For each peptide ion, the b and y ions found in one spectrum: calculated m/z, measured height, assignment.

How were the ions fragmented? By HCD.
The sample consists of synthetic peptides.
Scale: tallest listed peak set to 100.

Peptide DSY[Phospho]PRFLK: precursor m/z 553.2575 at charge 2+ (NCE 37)
147.113, 24 y1
203.066, 8 b2
260.197, 6 y2
330.713, 4 y5^2
350.129, 2 b5^2
407.265, 4 y3
446.096, 2 b3
452.228, 7 y6^2
495.744, 12 y7^2
563.366, 5 y4
660.419, 100 y5
699.250, 8 b5
846.318, 13 b6
903.449, 14 y6
959.402, 8 b7
990.481, 2 y7

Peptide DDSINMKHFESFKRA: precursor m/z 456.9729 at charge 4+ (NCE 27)
231.061, 20 b2
246.156, 1 y2
304.679, 6 y5^2
318.093, 1 b3
341.179, 2 y8^3
374.251, 3 y3
427.557, 2 y10^3
442.735, 7 y7^2
465.571, 30 y11^3
503.266, 30 y12^3
511.264, 14 y8^2
532.277, 100 y13^3
570.619, 22 y14^3
575.312, 6 y9^2
608.352, 7 y5
640.832, 5 y10^2
697.854, 32 y11^2
737.394, 4 y6
884.462, 2 y7
1021.521, 1 y8

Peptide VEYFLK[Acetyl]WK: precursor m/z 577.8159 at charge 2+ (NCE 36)
147.113, 11 y1
229.118, 100 b2
333.192, 78 y2
382.229, 2 y5^2
392.182, 11 b3
503.298, 81 y3
616.382, 50 y4
763.450, 36 y5
926.513, 36 y6
1055.556, 7 y7

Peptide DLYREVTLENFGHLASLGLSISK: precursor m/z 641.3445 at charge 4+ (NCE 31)
147.113, 29 y1
229.118, 36 b2
234.145, 65 y2
339.166, 10 b5^2
347.229, 22 y3
388.701, 8 b6^2
434.261, 51 y4
439.224, 24 b7^2
547.345, 19 y5
548.283, 15 b4
563.335, 24 y11^2
591.846, 28 y12^2
604.366, 91 y6
617.309, 5 b10^2
665.380, 35 y13^2
677.325, 57 b5
717.451, 22 y7
722.401, 81 y14^2
724.399, 13 y20^3
776.394, 81 b6
778.753, 82 y21^3
786.923, 100 y15^2
804.483, 38 y8
843.465, 59 y16^2
875.520, 70 y9
877.441, 98 b7
879.944, 9 b15^2
893.989, 38 y17^2
923.460, 23 b16^2
988.604, 37 y10
990.525, 39 b8
1008.513, 11 b18^2
1119.568, 8 b9
1125.663, 11 y11
1182.684, 15 y12
1208.629, 6 b22^2
1233.611, 6 b10

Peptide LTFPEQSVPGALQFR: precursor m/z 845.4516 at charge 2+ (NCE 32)
175.119, 2 y1
215.139, 4 b2
322.187, 2 y2
394.724, 2 y7^2
450.246, 3 y3
563.330, 3 y4
664.852, 7 y12^2
691.389, 3 y6
738.386, 7 y13^2
788.441, 100 y7
887.510, 9 y8
974.542, 17 y9
1102.600, 9 y10
1231.643, 6 y11
1328.696, 17 y12
1475.764, 1 y13

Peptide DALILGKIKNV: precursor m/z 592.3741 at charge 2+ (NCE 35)
118.086, 3 y1
187.071, 46 b2
232.129, 11 y2
300.155, 100 b3
356.224, 2 b7^2
360.224, 21 y3
386.258, 5 y7^2
413.239, 25 b4
442.800, 6 y8^2
473.308, 7 y4
499.342, 4 y9^2
526.324, 2 b5
533.835, 4 b10^2
601.403, 6 y5
658.425, 37 y6
711.440, 2 b7
771.509, 51 y7
824.524, 7 b8
884.593, 20 y8
952.619, 3 b9
997.677, 2 y9

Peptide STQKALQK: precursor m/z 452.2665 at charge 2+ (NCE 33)
147.113, 100 y1
189.087, 40 b2
230.150, 4 y4^2
275.171, 25 y2
358.227, 11 y6^2
388.255, 24 y3
408.751, 29 y7^2
445.241, 7 b4
459.293, 58 y4
516.278, 40 b5
587.388, 71 y5
629.362, 24 b6
715.446, 45 y6
757.420, 5 b7
816.494, 5 y7